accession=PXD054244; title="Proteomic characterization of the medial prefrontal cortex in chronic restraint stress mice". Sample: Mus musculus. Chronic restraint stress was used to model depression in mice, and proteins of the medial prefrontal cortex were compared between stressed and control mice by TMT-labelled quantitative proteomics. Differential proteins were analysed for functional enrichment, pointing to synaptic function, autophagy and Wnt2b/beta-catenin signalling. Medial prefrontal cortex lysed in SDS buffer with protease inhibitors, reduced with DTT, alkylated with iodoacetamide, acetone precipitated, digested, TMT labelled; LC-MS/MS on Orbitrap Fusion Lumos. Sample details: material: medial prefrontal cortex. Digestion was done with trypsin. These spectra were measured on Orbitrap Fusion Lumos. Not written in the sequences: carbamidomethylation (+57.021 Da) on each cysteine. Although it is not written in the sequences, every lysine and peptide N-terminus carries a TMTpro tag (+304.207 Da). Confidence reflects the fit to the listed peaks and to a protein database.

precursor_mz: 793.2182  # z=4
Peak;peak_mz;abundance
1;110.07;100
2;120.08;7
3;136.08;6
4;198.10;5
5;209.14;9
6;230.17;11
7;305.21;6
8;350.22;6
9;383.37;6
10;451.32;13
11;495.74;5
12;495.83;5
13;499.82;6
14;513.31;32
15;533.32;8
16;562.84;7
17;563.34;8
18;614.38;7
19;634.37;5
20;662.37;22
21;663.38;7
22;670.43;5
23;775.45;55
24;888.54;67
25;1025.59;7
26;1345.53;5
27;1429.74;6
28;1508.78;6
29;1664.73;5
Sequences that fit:
#1 VEELLHVIGPFYEIVEDKK	90%
PTMs: only the fixed ones
Molecular formula: C130[13C]21H240N26[15N]6O40
Calculated monoisotopic mass: 3168.8256 Da
Share of listed intensity explained: 81%
Backbone bonds with an ion: 8 of 18
Observed mass: 3168.844 Da
Fragment ions: 110.07 = imm. H, 120.08 = imm. F, 136.08 = imm. Y, 305.21 = cleaved tag, 350.22 = internal LHV, 451.32 = y_1, 513.31 = b_6²⁺, 533.32 = b_2, 562.84 = b_7²⁺, 563.34 = b_7²⁺ M+1, 634.37 = a_3, 662.37 = b_3, 670.43 = y_6²⁺, 775.45 = b_4, 888.54 = b_5, 1025.59 = b_6